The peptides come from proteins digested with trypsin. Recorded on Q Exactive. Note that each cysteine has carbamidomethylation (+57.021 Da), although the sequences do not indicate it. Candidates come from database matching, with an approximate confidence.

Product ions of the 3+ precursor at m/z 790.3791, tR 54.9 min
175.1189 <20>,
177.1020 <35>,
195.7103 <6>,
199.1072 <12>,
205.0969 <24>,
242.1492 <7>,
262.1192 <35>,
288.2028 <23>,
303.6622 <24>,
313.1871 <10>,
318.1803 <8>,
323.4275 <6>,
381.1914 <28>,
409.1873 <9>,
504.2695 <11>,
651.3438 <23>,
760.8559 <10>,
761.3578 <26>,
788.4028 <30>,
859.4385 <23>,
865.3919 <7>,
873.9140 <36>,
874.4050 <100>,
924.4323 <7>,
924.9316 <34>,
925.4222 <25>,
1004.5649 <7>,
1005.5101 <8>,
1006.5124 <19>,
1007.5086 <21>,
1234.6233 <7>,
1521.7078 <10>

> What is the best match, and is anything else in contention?
1. GFGFITPEGGGDDLFAHFSEIR, 0.90
2. GFGFITPDAGGDDLFAHFSEIR, 0.10

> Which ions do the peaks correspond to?
175.1189 is y1 +R, 288.2028 is y2 +I, 504.2695 is y4 +SE, 651.3438 is y5 +F, 788.4028 is y6 +H, 859.4385 is y7 +A, 1006.5124 is y8 +F, 1234.6233 is y10 +DL, 760.8559 is y14++, 873.9140 is y16++ +PE, 924.4323 is y17++ +T, 205.0969 is b2 +GF, 262.1192 is b3 +G, 409.1873 is b4 +F, 865.3919 is y16-NH3++, 177.1020 is a2, 381.1914 is a4, 199.1072 is internal-TP, 318.1803 is internal-GFI, 1007.5086 is y8 13C

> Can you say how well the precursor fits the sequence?
A theoretical m/z of 790.3781 puts the error at +1.3 ppm.